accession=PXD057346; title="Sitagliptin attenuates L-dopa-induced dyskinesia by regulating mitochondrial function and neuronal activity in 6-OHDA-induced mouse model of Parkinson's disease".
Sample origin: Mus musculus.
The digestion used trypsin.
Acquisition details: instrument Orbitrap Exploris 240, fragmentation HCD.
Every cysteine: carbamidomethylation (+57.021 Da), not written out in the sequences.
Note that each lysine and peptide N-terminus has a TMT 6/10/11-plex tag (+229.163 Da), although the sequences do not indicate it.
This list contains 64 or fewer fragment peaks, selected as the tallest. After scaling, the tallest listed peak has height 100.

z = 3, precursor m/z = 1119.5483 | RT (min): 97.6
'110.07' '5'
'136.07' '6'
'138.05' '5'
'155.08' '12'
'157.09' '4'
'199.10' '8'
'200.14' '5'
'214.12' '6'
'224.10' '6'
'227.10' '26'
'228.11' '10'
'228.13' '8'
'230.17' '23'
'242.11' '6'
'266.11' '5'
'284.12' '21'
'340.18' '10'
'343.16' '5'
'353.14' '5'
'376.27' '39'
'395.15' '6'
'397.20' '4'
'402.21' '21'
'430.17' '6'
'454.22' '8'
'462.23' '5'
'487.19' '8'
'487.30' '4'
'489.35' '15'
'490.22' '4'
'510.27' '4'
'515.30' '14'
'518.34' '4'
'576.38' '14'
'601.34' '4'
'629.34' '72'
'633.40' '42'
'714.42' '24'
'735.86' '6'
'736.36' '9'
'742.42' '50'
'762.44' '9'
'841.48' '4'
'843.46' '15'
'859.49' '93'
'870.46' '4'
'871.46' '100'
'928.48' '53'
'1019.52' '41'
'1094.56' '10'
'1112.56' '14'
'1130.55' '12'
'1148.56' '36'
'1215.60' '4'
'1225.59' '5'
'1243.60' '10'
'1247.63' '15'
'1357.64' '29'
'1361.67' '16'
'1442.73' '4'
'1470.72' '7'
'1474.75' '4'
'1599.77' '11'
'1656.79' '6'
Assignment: GDINIEGPSMNIEGPELNVECPEGSLK
Chance of being right: 99%
Modifications: only the fixed ones | Molecular formula: C137[13C]8H236N34[15N]2O50S2 | Calculated mass: 3355.6682 Da | Mass error: -13.4 ppm | Intensity explained: 92% | Bond coverage: 23 of 26 | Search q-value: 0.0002 | Residues whose order the peaks leave open: G1-D2, P8-S9, P15-E16
Peak identities: b6 871.46, y6 859.49, b4 629.34, b7 928.48, b5 742.42, y4 633.40, y7 1019.52, y1 376.27, y8 1148.56, b11 1357.64, internal-PE 227.10, a5 714.42, tag ion 230.17, b2 402.21, internal-EGP 284.12, y10 1361.67, a6 843.46, y2 489.35, y9 1247.63, b9 1112.56, y3 576.38, b3 515.30, internal-GP 155.08, y8-H2O 1130.55, b13 1599.77, b9-H2O 1094.56, b10 1243.60, internal-PEL 340.18, y5 762.44, internal-PELN 454.22, internal-IN 228.13, internal-PE-CO 199.10, b12 1470.72, internal-GPS 242.11, internal-GPS-H2O 224.10, internal-PSMN 430.17, internal-NV 214.12, b14 1656.79, b10-H2O 1225.59, internal-EGP-H2O 266.11, internal-IN-CO 200.14, internal-DIN 343.16, y6-H2O 841.48, a4 601.34, a12 1442.73, a3 487.30, a10 1215.60, y11 1474.75, internal-IEGP 397.20, y7^2 510.27